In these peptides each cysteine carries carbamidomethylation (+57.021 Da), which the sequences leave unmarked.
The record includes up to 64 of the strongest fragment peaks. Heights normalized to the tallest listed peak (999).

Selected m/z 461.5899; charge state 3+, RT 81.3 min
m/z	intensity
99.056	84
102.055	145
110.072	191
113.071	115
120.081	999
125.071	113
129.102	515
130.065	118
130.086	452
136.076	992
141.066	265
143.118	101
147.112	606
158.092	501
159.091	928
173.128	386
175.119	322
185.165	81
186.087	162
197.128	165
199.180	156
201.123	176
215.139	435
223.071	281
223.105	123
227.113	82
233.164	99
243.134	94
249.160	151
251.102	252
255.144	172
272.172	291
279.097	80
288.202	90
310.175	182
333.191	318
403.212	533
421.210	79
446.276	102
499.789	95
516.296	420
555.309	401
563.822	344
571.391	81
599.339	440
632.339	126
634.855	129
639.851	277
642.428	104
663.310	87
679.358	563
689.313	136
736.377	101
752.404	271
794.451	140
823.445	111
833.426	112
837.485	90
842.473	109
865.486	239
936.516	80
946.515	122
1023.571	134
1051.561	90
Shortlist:
1. NAAQRPLGELWK | 99%
PTMs: none | Molecular formula: C62H99N19O17 | Cleavages seen: 9 of 11 | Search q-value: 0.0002 | Organism: Mus musculus | Residues whose order the peaks leave open: P6-L7, G8-E9
Labelled peaks: 159.091 imm. W, 147.112 y1, 129.102 y1-H2O, 158.092 a2, 130.086 y1-NH3, 599.339 y10^2+, 555.309 y9-NH3^2+, 563.822 y9^2+, 333.191 y2, 186.087 b2, 102.055 imm. E, 634.855 y11^2+, 632.339 y5, 842.473 y7, 446.276 y3, 499.789 y8^2+

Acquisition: Sample from Mus musculus. Cleavage enzyme: trypsin. MS2 spectra: HCD, acquired on Q Exactive Plus.